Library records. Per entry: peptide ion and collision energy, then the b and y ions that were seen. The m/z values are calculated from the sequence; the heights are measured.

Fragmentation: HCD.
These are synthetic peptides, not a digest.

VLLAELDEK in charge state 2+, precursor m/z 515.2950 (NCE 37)
<pre>
213.1598=100% [b2]
817.4302=91% [y7]
704.3461=78% [y6]
276.1554=61% [y2]
391.1823=53% [y3]
504.2664=46% [y4]
633.3090=36% [y5]
147.1128=16% [y1]
930.5142=15% [y8]
326.2438=8% [b3]
397.2809=1% [b4]
526.3235=1% [b5]
</pre>

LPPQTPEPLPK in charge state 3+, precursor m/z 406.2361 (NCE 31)
<pre>
244.1656=100% [y2]
454.3024=28% [y4]
211.1441=13% [b2]
147.1128=11% [y1]
227.6548=9% [y4^2]
357.2496=5% [y3]
680.3978=5% [y6]
340.7025=3% [y6^2]
436.2554=2% [b4]
583.3450=2% [y5]
308.1969=1% [b3]
860.4512=1% [b8]
781.4454=1% [y7]
</pre>

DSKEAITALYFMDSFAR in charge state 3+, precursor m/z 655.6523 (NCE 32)
<pre>
873.3923=100% [y7]
726.3239=83% [y6]
595.2834=57% [y5]
816.4098=49% [b8]
1036.4557=45% [y8]
929.4938=41% [b9]
480.2565=35% [y4]
175.1190=33% [y1]
1092.5571=8% [b10]
393.2245=7% [y3]
531.2409=6% [b5]
644.3250=6% [b6]
408.7085=6% [b8^2]
465.2505=6% [b9^2]
1149.5398=6% [y9]
246.1561=4% [y2]
</pre>